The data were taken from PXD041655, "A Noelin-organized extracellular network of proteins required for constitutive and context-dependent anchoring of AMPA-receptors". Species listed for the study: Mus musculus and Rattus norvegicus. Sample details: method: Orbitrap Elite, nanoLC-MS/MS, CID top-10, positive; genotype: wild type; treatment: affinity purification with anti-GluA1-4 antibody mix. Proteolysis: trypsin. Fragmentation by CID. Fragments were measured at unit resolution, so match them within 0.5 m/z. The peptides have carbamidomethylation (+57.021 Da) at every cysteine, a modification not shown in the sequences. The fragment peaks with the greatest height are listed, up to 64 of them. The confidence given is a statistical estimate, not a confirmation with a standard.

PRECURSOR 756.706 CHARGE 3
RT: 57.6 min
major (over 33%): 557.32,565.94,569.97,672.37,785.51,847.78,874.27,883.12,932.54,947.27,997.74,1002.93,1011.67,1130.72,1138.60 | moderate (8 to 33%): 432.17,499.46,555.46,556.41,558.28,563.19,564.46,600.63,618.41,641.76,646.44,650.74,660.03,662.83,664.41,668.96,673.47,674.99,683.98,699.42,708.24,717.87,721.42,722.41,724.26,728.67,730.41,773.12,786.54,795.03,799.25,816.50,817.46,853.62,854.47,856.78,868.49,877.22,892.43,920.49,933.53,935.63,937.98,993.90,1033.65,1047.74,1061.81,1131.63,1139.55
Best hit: VFEQGYREEPTFIDPEAIK
ID confidence: high
Chemical formula: C104H154N24O33 | Monoisotopic mass: 2267.1110 Da | Matched intensity: 55% | Backbone bonds with an ion: 11 of 18 | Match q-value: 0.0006 | Residues the ladder does not order: V1-F2, G5-Y6, R7-E9, P15-I18
What each peak is:
m/z 557.32: y5
m/z 558.28: y5 13C
m/z 565.94: y10++
m/z 569.97: b9++
m/z 618.41: b10++
m/z 660.03: b11-H2O++
m/z 668.96: b11++
m/z 672.37: y6
m/z 673.47: y6 13C
m/z 773.12: y13++
m/z 785.51: y7
m/z 786.54: y7 13C
m/z 883.12: y15++
m/z 932.54: y8
m/z 933.53: y8 13C
m/z 947.27: y16++
m/z 1011.67: y17++
m/z 1033.65: y9
m/z 1061.81: b18++
m/z 1130.72: y10
m/z 1131.63: y10 13C
m/z 1138.60: b9
m/z 1139.55: b9 13C